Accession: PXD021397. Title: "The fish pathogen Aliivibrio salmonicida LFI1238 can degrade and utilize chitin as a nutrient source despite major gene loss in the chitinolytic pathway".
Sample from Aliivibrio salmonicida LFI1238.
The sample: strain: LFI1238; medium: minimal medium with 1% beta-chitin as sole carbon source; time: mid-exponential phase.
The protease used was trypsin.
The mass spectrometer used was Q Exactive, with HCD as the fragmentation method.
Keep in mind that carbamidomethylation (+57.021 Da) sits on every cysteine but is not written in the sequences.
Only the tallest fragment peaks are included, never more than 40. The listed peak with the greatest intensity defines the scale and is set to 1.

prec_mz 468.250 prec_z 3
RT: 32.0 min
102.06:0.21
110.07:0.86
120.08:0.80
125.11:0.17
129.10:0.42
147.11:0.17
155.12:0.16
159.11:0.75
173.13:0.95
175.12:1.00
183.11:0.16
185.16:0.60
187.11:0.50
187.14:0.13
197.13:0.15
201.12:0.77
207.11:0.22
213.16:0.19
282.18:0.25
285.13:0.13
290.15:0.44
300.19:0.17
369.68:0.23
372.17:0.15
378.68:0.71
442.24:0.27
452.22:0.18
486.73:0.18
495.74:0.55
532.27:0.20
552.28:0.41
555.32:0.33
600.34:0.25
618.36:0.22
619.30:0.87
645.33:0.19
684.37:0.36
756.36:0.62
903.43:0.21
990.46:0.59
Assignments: [(175.12, "y1+"), (290.15, "y2+"), (532.27, "y4+"), (619.30, "y5+"), (756.36, "y6+"), (378.68, "y6++"), (903.43, "y7+"), (452.22, "y7++"), (990.46, "y8+"), (495.74, "y8++"), (552.28, "y9++"), (645.33, "y11++"), (201.12, "b2+"), (300.19, "b3+"), (369.68, "y6-H2O++"), (486.73, "y8-H2O++"), (183.11, "b2-H2O+"), (282.18, "b3-H2O+"), (173.13, "a2+"), (159.11, "internal-SV-CO"), (185.16, "internal-VI-CO"), (187.11, "internal-SV"), (213.16, "internal-VI"), (285.13, "internal-FH"), (372.17, "internal-SFH"), (102.06, "immonium E"), (110.07, "immonium H"), (120.08, "immonium F")]
Proposed peptides:
#1 LSVISFHSLEDR - 99%
Modified residues: none
Formula: C62H99N17O20
Calculated mass: 1401.7252 Da
Matched intensity: 82%
Backbone bonds with an ion: 10 of 11
From protein: Ribosomal RNA small subunit methyltransferase H (rsmH, B6ELI3)
Stretches of unproven order: L9-E10